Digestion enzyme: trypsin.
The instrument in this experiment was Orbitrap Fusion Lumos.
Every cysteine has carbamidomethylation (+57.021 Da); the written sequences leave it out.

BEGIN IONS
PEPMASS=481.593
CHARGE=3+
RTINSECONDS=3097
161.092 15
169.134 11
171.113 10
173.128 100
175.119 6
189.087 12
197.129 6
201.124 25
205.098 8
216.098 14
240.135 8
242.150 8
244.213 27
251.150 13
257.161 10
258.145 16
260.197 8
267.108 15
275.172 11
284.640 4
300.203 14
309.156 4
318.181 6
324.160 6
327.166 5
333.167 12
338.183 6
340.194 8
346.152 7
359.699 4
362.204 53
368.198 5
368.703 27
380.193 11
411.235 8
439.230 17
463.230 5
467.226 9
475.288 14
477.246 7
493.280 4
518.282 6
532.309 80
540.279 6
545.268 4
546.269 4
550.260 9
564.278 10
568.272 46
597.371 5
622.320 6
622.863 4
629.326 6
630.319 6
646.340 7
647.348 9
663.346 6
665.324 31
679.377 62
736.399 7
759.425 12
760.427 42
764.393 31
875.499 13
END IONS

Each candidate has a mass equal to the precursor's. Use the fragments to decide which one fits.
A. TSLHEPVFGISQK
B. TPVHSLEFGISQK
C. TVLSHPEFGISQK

A, which is TSLHEPVFGISQK. Matching the b and y ions to the spectrum gives 14 for A, 8 for B and 9 for C.

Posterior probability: 0.99
Peak identities: y2 275.172, y3 362.204, y4 475.288, y5 532.309, y6 679.377, y6++ 340.194, y8 875.499, b2 189.087, b4 439.230, b5 568.272, b5++ 284.640, b6 665.324, b6++ 333.167, b7 764.393, y2-H2O 257.161, y2-NH3 258.145, b5-H2O 550.260, b6-H2O++ 324.160, a2 161.092, a4 411.235, a5 540.279, a7 736.399, int(PV-CO) 169.134, int(GI) 171.113, int(SL-CO) 173.128, int(PV) 197.129, int(SL) 201.124, int(FG) 205.098, int(SQ) 216.098, int(LH) 251.150, int(HE) 267.108, int(FGI) 318.181, int(SLH) 338.183, int(LHE) 380.193, int(HEPV) 463.230, int(SLHE) 467.226, int(LHEP) 477.246